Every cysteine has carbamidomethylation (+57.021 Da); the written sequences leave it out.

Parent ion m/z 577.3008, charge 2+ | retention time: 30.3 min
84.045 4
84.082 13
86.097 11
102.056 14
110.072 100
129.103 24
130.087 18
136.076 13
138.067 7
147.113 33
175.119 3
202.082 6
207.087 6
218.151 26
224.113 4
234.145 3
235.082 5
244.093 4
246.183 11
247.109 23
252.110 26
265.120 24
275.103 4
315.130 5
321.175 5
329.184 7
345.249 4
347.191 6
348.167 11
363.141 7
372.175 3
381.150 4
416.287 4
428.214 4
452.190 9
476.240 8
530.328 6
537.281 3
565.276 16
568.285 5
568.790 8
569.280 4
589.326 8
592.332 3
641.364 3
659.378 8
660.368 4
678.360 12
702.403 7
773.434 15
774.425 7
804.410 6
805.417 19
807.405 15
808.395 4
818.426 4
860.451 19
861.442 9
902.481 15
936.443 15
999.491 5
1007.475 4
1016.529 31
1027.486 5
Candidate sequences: {"HNEALLEEAK": "confident, 99%"}
PTMs: none | Precursor error: +8.3 ppm | Intensity explained: 68% | Cleavages seen: 9 of 9 | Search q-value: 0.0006 | Source protein: Receptor-interacting serine/threonine-protein kinase 1 (RIPK1, Q13546) | Neutral mass: 1152.587 Da | Peptide ends: one end was not made by the enzyme | Residues whose order the peaks leave open: none
Peak assignments:
110.072 imm H
147.113 y1
1016.529 y9
252.110 b2
218.151 y2
129.103 y1-H2O
130.087 y1-NH3
565.276 b5
902.481 y8
807.405 b7
936.443 b8
773.434 y7
102.056 imm E
84.082 imm K-NH3
678.360 b6
86.097 imm L/I
452.190 b4
476.240 y4
589.326 y5
568.790 precursor-NH3²⁺
363.141 b3-H2O
329.184 y3-H2O
702.403 y6
347.191 y3
568.285 precursor-H2O²⁺
315.130 internal-NEA
235.082 b2-NH3
999.491 y9-NH3
244.093 internal-NE
1007.475 b9
224.113 a2
381.150 b3
84.045 imm E-H2O
428.214 internal-NEAL
537.281 a5

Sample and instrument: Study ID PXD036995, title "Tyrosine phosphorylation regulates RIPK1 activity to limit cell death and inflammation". organism=Homo sapiens. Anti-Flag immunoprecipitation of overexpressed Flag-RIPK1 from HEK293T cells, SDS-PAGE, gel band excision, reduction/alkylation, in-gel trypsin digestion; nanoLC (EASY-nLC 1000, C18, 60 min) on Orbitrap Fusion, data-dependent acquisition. Sample details: strain: HEK293T; material: cells; genotype: overexpression of Flag-tagged human RIPK1; treatment: anti-Flag pull-down of Flag-RIPK1; extract: anti-Flag immunoprecipitate, in-gel tryptic digest. Enzymatic digestion was performed using trypsin. Instrument: Orbitrap Fusion, HCD.